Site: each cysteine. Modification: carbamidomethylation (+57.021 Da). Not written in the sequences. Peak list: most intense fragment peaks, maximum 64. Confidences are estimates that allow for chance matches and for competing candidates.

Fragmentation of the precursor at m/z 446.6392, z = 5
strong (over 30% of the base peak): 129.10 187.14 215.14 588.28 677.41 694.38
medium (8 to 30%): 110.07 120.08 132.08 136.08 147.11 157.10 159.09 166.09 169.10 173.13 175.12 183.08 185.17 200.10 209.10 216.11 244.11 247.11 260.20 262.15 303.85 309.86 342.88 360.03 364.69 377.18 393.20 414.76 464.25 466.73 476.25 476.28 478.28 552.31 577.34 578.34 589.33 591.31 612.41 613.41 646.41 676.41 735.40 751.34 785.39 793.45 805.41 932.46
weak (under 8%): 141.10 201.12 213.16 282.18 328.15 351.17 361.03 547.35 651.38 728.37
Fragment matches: 175.12 = y(1) | 476.28 = y(4) | 591.31 = y(5) | 728.37 = y(6) | 364.69 = y(6)(2+) | 785.39 = y(7) | 393.20 = y(7)(2+) | 932.46 = y(8) | 466.73 = y(8)(2+) | 588.28 = y(10)(2+) | 209.10 = b(2) | 478.28 = b(9)(2+) | 328.15 = b(3)-H2O | 282.18 = int(PAL) | 110.07 = imm H | 120.08 = imm F | 159.09 = imm W
Best hit: HAHTVKPALVGWFGHDLSTR, probability 90%
Elemental formula: C102H153N31O26; Mass error: -0.3 ppm; Bonds covered: 9 of 19; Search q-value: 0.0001; Neutral mass: 2228.160 Da
Probable second peptide in the scan: TLVLLM[Oxidation]GK, charge 2, m/z 445.77; its peaks: 147.11 = y(1) | 215.14 = b(2) | 351.17 = y(3) | 464.25 = y(4) | 577.34 = y(5) | 676.41 = y(6)

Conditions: This sample is of Mus musculus origin. Recorded for this sample: strain: T. gondii ME49 expressing GFP and luciferase; material: bone marrow-derived dendritic cells; treatment: Toxoplasma gondii infection; time: 2 h post-infection. Proteins were cut into peptides with trypsin. Instrument = Q Exactive HF; fragmentation = HCD.